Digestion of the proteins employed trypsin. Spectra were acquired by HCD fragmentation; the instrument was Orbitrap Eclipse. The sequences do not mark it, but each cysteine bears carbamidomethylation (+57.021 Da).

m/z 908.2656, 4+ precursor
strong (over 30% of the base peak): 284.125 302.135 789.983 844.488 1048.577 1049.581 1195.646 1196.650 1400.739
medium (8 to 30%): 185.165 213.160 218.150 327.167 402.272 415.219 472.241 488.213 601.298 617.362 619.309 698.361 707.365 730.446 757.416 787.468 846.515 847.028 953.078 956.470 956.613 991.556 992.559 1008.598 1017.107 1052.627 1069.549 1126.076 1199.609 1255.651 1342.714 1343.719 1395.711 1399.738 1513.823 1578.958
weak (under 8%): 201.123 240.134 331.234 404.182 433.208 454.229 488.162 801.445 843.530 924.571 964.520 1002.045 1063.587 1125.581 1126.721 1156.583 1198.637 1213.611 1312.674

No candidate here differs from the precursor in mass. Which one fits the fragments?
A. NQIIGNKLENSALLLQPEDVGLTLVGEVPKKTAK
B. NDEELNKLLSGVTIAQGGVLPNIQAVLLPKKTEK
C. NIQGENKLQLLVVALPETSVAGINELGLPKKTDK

B fits best. Matched b and y ions per candidate: 1 for A, 17 for B and 0 for C.

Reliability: 0.99
Fragment assignments: [(488.162, "b4"), (698.361, "b13-H2O++"), (707.365, "b13++"), (730.446, "y6"), (789.983, "y14++"), (843.530, "y7"), (924.571, "y17++"), (953.078, "y18++"), (956.470, "b8"), (956.613, "y8"), (1008.598, "y19-NH3++"), (1017.107, "y19++"), (1052.627, "y20++"), (1069.549, "b9"), (1126.721, "y10"), (1156.583, "b10"), (1213.611, "b11"), (1312.674, "b12"), (1395.711, "b13-H2O"), (1578.958, "y14")]
Likely co-fragmented peptide: DSVIGFFGFGGISQAIAK [z=2] - y2 218.150, b3 302.135, y3 331.234, y4 402.272, b4 415.219, b5 472.241, y6 617.362, b6 619.309, y8 787.468, y9 844.488, y10 991.556, y11 1048.577, y12 1195.646, y13 1342.714, y14 1399.738